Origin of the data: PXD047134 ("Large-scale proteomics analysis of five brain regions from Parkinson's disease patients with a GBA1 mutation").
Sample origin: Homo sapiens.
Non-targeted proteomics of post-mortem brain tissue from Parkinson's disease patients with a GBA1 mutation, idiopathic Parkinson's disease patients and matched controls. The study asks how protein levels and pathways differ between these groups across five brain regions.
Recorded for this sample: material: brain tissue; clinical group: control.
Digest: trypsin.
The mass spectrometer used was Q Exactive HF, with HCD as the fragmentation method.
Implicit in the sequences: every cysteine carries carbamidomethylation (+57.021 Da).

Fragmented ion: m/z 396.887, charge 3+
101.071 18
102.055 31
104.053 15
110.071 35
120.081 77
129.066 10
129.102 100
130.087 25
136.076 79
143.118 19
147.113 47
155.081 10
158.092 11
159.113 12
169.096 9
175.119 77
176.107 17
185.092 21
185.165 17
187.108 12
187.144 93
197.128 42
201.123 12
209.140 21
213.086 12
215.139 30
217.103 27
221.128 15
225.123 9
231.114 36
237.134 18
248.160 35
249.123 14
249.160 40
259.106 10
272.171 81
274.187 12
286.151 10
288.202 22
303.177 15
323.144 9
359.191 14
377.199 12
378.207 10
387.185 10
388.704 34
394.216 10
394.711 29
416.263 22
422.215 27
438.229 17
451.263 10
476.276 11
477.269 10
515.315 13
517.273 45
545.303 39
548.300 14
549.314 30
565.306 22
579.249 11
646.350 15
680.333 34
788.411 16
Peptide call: TLVSPN(deam)KAETK
P(correct): 90%
Could also be: nothing close
PTMs: deamidation on N6 | Formula: C51H89N13O19 | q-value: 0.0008 | Species: Homo sapiens
Peaks accounted for:
* 102.055 = immonium E
* 129.102 = y1-H2O
* 130.087 = y1-NH3
* 147.113 = y1
* 187.144 = a2
* 197.128 = b2-H2O
* 215.139 = b2
* 248.160 = y2
* 359.191 = y3-H2O
* 377.199 = y3
* 394.711 = y7^2
* 438.229 = y8^2
* 788.411 = y7